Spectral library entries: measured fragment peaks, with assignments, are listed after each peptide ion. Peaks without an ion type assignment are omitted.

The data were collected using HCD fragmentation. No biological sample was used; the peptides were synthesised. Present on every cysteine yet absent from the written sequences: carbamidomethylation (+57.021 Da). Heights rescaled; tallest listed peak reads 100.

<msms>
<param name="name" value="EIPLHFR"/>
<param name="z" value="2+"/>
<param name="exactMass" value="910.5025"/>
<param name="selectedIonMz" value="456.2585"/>
<mz_array>175.119 183.149 211.144 215.139 225.123 243.134 322.190 335.195 391.737 447.253 459.246 572.330 669.383</mz_array>
<intensity_array>1 3 3 34 3 7 3 100 2 24 11 5 47</intensity_array>
<annotation>"y1" "int IP-28" "int IP" "a2" "b2-18" "b2" "y2" "y5^2" "y6^2" "precursor-18^2" "y3" "y4" "y5"</annotation>
</msms>
Assignment confidence: secure, 99%